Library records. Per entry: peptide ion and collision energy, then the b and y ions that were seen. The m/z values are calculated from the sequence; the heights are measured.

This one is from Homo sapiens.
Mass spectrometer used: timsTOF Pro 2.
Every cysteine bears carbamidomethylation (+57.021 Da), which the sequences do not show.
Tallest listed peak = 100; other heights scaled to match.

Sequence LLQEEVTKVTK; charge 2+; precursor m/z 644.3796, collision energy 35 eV
248.160: 63% y2; 355.234: 43% b3; 475.324: 37% y4; 576.372: 53% y5; 613.319: 12% b5;
675.440: 12% y6; 804.483: 100% y7; 933.525: 27% y8; 941.530: 53% b8; 1061.584: 62% y9;
1141.646: 26% b10

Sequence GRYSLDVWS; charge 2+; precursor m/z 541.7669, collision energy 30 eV
292.129: 38% y2; 377.193: 11% b3; 464.225: 19% b4; 577.309: 5% b5; 692.336: 100% b6;
791.405: 35% b7; 977.484: 6% b8

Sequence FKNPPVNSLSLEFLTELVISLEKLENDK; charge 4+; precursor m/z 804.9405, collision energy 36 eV
276.171: 26% b2; 342.197: 84% b6^2; 373.706: 43% y6^2; 376.183: 30% y3; 390.214: 43% b3;
442.735: 100% b8^2; 494.769: 32% y8^2; 499.277: 48% b9^2; 505.225: 38% y4; 542.793: 46% b10^2;
594.827: 91% y10^2; 599.335: 62% b11^2; 618.309: 77% y5; 644.361: 14% y11^2; 663.856: 67% b12^2;
683.388: 35% b6; 700.903: 32% y12^2; 737.390: 30% b13^2; 746.404: 35% y6; 765.425: 60% y13^2;
797.430: 48% b7; 815.949: 43% y14^2; 872.491: 32% y15^2; 875.447: 51% y7; 884.462: 67% b8;
946.025: 32% y16^2; 965.520: 12% b17^2; 988.531: 51% y8; 997.547: 49% b9; 1010.546: 55% y17^2;
1015.054: 14% b18^2; 1067.088: 49% y18^2; 1071.596: 12% b19^2; 1075.563: 61% y9; 1084.579: 12% b10;
1110.604: 59% y19^2; 1171.654: 25% b21^2; 1188.647: 46% y10; 1197.663: 12% b11; 1210.662: 48% y21^2;
1267.684: 26% y22^2; 1287.715: 30% y11; 1326.705: 29% b12; 1400.800: 56% y12; 1473.774: 30% b13;
1630.890: 36% y14